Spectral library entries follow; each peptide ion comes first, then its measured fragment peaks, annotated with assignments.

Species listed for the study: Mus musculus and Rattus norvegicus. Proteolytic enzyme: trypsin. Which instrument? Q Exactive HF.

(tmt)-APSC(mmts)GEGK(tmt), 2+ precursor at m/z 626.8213
110.071 = 6.9
116.070 = 1.1
120.080 = 2.6
131.489 = 1.2
136.075 = 2.7
141.101 = 1.3
147.161 = 1.3
157.096 = 2.2
158.091 = 1.6
167.080 = 2.5
173.148 = 2.5
175.118 = 5.8
175.156 = 2.0
176.158 = 2.9
185.091 = 2.2
186.152 = 7.1
188.158 = 11.8
223.588 = 1.6
229.165 = 3.6
229.184 = 1.6
230.169 = 100.0 "tag ion"
239.055 = 1.7
244.091 = 1.6 "internal GEG"
273.211 = 27.8 "a1"
289.159 = 2.5
301.205 = 27.0 "b1"
376.272 = 8.5 "y1"
433.294 = 12.9 "y2"
485.290 = 2.4 "b3"
562.336 = 2.8 "y3"
594.306 = 3.0
594.349 = 8.8
594.850 = 10.6
617.354 = 11.8
619.357 = 3.3 "y4"
768.352 = 3.9 "y5"
934.416 = 2.5
952.439 = 42.0 "y7"
1023.475 = 3.7
1094.512 = 6.2
1095.505 = 14.7
1097.513 = 12.7
1098.516 = 14.2
Confidence in the match: confident

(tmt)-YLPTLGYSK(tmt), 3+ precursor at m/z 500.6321
119.048 = 7.7
136.075 = 93.6 "Imm-Y"
171.111 = 4.6 "internal LG"
173.148 = 4.8
175.155 = 2.7
176.158 = 4.5
181.096 = 5.4
186.152 = 3.6
188.158 = 5.6
193.096 = 19.5 "internal GY-CO"
221.091 = 3.1 "internal GY"
223.105 = 2.8
229.164 = 2.0
230.168 = 98.9 "tag ion"
261.056 = 3.8
318.935 = 2.4
320.914 = 13.0
322.893 = 2.9
329.707 = 5.2
333.191 = 3.0 "y4-H2O 2+"
334.929 = 5.2
336.908 = 3.1
343.704 = 3.4
365.236 = 35.2 "a1"
372.252 = 1.3
375.272 = 1.4
376.273 = 36.7 "y1"
386.249 = 8.2
392.227 = 2.2
392.247 = 3.6
393.231 = 95.9 "b1"
400.246 = 1.3
401.013 = 8.3
402.991 = 23.0
404.970 = 2.7
417.007 = 8.1
418.987 = 4.3
445.294 = 3.3 "y2-H2O"
462.302 = 3.8
463.304 = 100.0 "y2"
467.061 = 1.9
473.290 = 3.0
478.319 = 16.5 "a2"
483.090 = 35.6
485.069 = 38.5
487.049 = 3.2
503.079 = 2.3
505.313 = 3.6
506.314 = 96.2 "b2"
603.366 = 3.8 "b3"
608.356 = 2.5 "y3-H2O"
626.367 = 24.3 "y3"
660.385 = 9.3
665.375 = 3.8 "y4-H2O"
676.418 = 7.7 "a4"
682.384 = 2.8
683.388 = 52.7 "y4"
686.403 = 37.5 "b4-H2O"
703.416 = 2.3
704.413 = 49.7 "b4"
789.500 = 5.1 "a5"
796.470 = 5.4 "y5"
817.496 = 7.2 "b5"
874.518 = 25.0 "b6"
Confidence in the match: confident

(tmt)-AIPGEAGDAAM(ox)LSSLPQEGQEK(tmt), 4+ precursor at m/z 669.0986
115.086 = 20.3
116.070 = 5.9
120.080 = 22.7
136.075 = 13.4
138.054 = 12.3
167.054 = 22.3
173.128 = 18.9
175.118 = 26.6
197.127 = 12.3
225.041 = 16.8
226.117 = 28.1
230.169 = 100.0 "tag ion"
233.131 = 7.8
239.093 = 6.9
244.091 = 16.1 "internal AGD"
258.107 = 13.9 "internal GEA"
261.125 = 7.3
273.211 = 14.9 "a1"
284.123 = 5.7 "internal PGE"
285.008 = 22.8
287.133 = 5.8
288.201 = 29.7
299.060 = 7.8
301.206 = 64.7 "b1"
317.201 = 17.9
355.067 = 12.8
355.159 = 21.1 "internal PQE"
357.066 = 14.8
359.026 = 70.6
361.023 = 80.7
376.274 = 74.4 "y1"
386.294 = 13.2 "a2"
407.235 = 6.9
414.289 = 95.8 "b2"
429.087 = 15.7
431.085 = 22.9
470.746 = 11.5
489.357 = 20.9
505.316 = 38.4 "y2"
506.266 = 21.0
522.777 = 32.2 "y7 2+"
527.207 = 17.5 "internal PGEAGD"
541.785 = 6.7
544.327 = 6.0
568.363 = 21.4 "b4"
572.322 = 7.6
615.303 = 11.7
617.416 = 7.0
636.849 = 27.8
672.382 = 11.4 "y4-H2O"
674.354 = 7.0
688.453 = 28.9
690.400 = 23.9 "y4"
697.405 = 43.3 "b5"
700.380 = 28.3
759.864 = 6.0
768.443 = 7.2 "b6"
813.462 = 14.5
819.437 = 15.6 "y5"
903.425 = 11.6
940.489 = 18.9 "b8"
985.498 = 5.9
1011.527 = 12.8 "b9"
1044.548 = 25.3 "y7"
Confidence in the match: confident

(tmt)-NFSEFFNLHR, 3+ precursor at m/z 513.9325
110.071 = 14.8 "Imm-H"
112.086 = 1.0 "Imm-R-NH3"
115.086 = 1.1
116.070 = 1.1
120.080 = 52.4 "Imm-F"
136.075 = 2.5
158.091 = 1.4 "y1-NH3"
175.118 = 8.8 "y1"
182.099 = 67.3
188.159 = 1.3
230.169 = 16.7 "tag ion"
248.179 = 100.0
249.196 = 1.4
252.144 = 1.2
264.177 = 45.3
265.180 = 67.9
280.653 = 1.2
295.149 = 1.1 "y2-NH3"
312.175 = 3.0 "y2"
316.216 = 3.8 "a1"
343.688 = 1.1 "y5 2+"
344.211 = 13.0 "b1"
376.273 = 6.5
418.248 = 3.1
425.259 = 5.3 "y3"
447.344 = 2.9
463.283 = 3.6 "a2"
473.325 = 4.0
491.278 = 7.8 "b2"
529.351 = 1.4
539.301 = 9.9 "y4"
550.313 = 1.1 "a3"
560.299 = 3.5 "b3-H2O"
565.315 = 2.7
576.388 = 1.1
577.391 = 1.3
578.311 = 5.7 "b3"
647.424 = 1.1
669.342 = 1.2 "y5-NH3"
679.357 = 5.5 "a4"
686.369 = 7.5 "y5"
707.352 = 15.6 "b4"
826.424 = 2.6 "a5"
833.436 = 3.4 "y6"
854.421 = 4.0 "b5"
962.483 = 1.3 "y7"
Confidence in the match: confident